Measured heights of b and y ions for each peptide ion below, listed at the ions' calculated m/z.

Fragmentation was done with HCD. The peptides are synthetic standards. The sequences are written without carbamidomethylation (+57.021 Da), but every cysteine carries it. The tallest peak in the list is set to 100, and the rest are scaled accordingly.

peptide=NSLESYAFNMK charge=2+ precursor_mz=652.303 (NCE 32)
147.113 10 y(1)
202.082 57 b(2)
278.153 15 y(2)
315.166 51 b(3)
392.196 40 y(3)
444.209 8 b(4)
539.265 44 y(4)
610.302 50 y(5)
773.365 36 y(6)
860.397 97 y(7)
989.440 100 y(8)
1102.524 41 y(9)
1189.556 7 y(10)

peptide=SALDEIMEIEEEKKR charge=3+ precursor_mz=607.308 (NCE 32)
159.076 74 b(2)
175.119 26 y(1)
272.160 13 b(3)
303.214 12 y(2)
345.201 1 y(5)^2
387.187 7 b(4)
409.722 2 y(6)^2
431.309 13 y(3)
466.264 12 y(7)^2
516.230 4 b(5)
530.785 19 y(8)^2
560.352 14 y(4)
596.306 70 y(9)^2
629.314 2 b(6)
652.848 46 y(10)^2
689.394 21 y(5)
717.369 45 y(11)^2
774.882 100 y(12)^2
818.437 48 y(6)
831.424 62 y(13)^2
866.943 4 y(14)^2
931.521 37 y(7)
1060.563 34 y(8)
1191.604 35 y(9)
1304.688 4 y(10)
1433.730 1 y(11)

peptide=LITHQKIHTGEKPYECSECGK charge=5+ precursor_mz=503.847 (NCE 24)
147.113 19 y(1)
227.175 57 b(2)
364.165 100 y(3)
370.639 16 y(6)^2
493.208 37 y(4)
580.240 51 y(5)
592.653 30 b(15)^3
645.996 42 b(16)^3
684.316 42 y(17)^3
730.002 24 y(18)^3
740.270 29 y(6)
772.821 30 y(13)^2

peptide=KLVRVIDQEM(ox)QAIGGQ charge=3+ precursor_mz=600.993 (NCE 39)
147.076 100 y(1)
204.098 37 y(2)
242.186 2 b(2)
261.119 26 y(3)
341.255 3 b(3)
374.203 6 y(4)
412.771 6 b(7)^2
476.801 9 b(8)^2
497.356 7 b(4)
541.322 28 b(9)^2
596.424 6 b(5)
614.840 21 b(10)^2
678.869 9 b(11)^2
709.508 14 b(6)
714.387 4 b(12)^2
824.535 27 b(7)
952.594 9 b(8)
1081.636 15 b(9)
1228.672 5 b(10)

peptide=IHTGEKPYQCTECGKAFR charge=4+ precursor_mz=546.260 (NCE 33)
175.119 13 y(1)
251.150 100 b(2)
261.163 2 y(4)^2
289.674 6 y(5)^2
322.187 11 y(2)
352.198 9 b(3)
369.689 25 y(6)^2
382.208 1 b(7)^2
393.224 44 y(3)
434.211 4 y(7)^2
463.740 1 b(8)^2
484.735 10 y(8)^2
506.227 20 y(12)^3
521.319 11 y(4)
527.769 3 b(9)^2
538.262 7 b(5)
548.926 10 y(13)^3
564.750 27 y(9)^2
578.341 36 y(5)
591.940 2 y(14)^3
607.785 1 b(10)^2
610.947 20 y(15)^3
628.779 17 y(10)^2
644.629 85 y(16)^3
658.309 4 b(11)^2
666.357 3 b(6)
690.316 6 y(17)^3
710.311 21 y(11)^2
722.830 1 b(12)^2
738.372 38 y(6)
758.837 78 y(12)^2
822.885 6 y(13)^2
867.414 18 y(7)
887.406 2 y(14)^2
915.917 5 y(15)^2
966.441 3 y(16)^2
968.462 15 y(8)
1128.492 12 y(9)
1256.551 5 y(10)
1516.667 1 y(12)